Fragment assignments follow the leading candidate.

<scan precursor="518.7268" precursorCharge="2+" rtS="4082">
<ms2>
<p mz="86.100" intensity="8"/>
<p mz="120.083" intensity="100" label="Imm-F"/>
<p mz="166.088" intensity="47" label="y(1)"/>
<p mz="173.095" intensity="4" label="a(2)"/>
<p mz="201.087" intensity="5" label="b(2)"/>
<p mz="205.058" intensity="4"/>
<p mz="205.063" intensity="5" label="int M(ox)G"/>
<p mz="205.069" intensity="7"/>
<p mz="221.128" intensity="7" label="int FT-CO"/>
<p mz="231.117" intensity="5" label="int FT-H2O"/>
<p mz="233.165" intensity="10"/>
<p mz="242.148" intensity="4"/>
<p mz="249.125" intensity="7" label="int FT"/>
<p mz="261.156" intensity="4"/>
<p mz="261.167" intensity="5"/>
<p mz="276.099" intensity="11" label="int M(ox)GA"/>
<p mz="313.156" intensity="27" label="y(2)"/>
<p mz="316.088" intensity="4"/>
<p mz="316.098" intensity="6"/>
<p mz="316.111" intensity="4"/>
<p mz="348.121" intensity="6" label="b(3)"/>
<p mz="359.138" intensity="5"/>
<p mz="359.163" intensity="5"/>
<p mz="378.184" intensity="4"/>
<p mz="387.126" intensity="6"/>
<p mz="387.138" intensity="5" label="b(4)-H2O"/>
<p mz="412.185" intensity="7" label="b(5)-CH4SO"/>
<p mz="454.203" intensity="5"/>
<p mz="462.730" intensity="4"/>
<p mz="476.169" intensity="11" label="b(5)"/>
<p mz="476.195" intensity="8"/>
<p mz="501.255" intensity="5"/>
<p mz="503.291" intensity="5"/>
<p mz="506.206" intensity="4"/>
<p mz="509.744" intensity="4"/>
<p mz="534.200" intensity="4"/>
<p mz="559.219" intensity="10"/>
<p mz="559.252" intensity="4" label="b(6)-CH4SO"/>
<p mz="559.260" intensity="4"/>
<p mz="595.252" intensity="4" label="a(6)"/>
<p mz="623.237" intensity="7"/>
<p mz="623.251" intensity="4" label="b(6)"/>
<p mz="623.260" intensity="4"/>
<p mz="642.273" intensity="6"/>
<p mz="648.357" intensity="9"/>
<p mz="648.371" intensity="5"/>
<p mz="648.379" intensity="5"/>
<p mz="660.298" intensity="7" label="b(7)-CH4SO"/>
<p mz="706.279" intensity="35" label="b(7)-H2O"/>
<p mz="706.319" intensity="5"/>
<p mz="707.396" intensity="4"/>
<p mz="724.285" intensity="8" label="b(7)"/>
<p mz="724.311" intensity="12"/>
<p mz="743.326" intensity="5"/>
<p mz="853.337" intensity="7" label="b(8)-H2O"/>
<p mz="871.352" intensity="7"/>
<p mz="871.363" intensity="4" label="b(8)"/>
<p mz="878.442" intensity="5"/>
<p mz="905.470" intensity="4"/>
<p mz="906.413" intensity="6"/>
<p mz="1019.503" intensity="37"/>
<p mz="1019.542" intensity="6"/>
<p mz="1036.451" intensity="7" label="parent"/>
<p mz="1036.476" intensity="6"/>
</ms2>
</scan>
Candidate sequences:
#1 AEM(ox)GAFTFF - 0.99
PTMs: oxidation on M3; Calculated monoisotopic mass: 1035.4372 Da; Precursor mass error: +1.8 ppm; Explained intensity: 55%; Bond coverage: 6 of 8; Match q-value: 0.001; Protein: TBC domain-containing protein kinase-like protein (TBCK, Q8TEA7); Protein positions: 7-15; Protein's organism: Homo sapiens; Precursor neutral mass: 1035.439 Da; Order not shown by the fragments: A1-E2, G4-A5

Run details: Sample source (organism): Homo sapiens. Experimental condition: strain: LCL 721.220; material: B-lymphoblast cell line; genotype: HLA-B*44:05 W147A mutant with tapasin; extract: MHC class I immunoaffinity purified peptides, acid eluted; fraction: 4. No protease digestion was performed before the peptides were measured. MS used: TripleTOF 5600.